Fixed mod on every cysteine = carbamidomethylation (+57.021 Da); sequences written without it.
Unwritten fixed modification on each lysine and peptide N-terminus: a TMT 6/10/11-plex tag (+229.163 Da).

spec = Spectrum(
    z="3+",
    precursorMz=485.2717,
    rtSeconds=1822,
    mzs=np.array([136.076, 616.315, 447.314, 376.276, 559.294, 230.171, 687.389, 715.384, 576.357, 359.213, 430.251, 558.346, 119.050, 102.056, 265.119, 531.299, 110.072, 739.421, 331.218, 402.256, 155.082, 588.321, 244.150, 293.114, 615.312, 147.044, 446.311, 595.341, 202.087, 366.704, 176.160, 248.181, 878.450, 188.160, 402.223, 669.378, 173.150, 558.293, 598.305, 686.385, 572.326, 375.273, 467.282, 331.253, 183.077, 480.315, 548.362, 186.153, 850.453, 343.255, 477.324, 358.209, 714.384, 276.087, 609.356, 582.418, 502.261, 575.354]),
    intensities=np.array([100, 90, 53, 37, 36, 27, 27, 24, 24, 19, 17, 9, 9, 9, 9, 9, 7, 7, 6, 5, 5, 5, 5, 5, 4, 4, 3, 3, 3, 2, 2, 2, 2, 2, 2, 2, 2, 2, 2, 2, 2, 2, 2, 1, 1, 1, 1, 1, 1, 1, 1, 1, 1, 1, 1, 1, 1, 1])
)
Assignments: y1 = 376.276 | y2 = 447.314 | y3 = 576.357 | y4 = 739.421 | b1 = 359.213 | b2 = 430.251 | b3 = 559.294 | b4 = 616.315 | b5 = 715.384 | b6 = 878.450 | y3-H2O = 558.346 | b4-H2O = 598.305 | a1 = 331.218 | a2 = 402.256 | a3 = 531.299 | a4 = 588.321 | a5 = 687.389 | a6 = 850.453 | internal-YE-CO = 265.119 | internal-YE = 293.114 | imm. E = 102.056 | imm. Y = 136.076 | cleaved tag = 230.171
Interpretation: EAEGVYEAK
How sure: near certain
Theoretical neutral mass: 1452.7866 Da
Share of listed intensity explained: 87%
Backbone bonds with an ion: 8 of 8
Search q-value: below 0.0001
Protein: Titin (Ttn, A2ASS6)
Position in protein: 20675-20683
Species: Mus musculus

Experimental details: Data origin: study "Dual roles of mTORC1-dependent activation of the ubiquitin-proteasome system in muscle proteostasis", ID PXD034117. Sample source (organism): Mus musculus. Sample details: material: skeletal muscle. Protease: trypsin. Acquired on Q Exactive HF.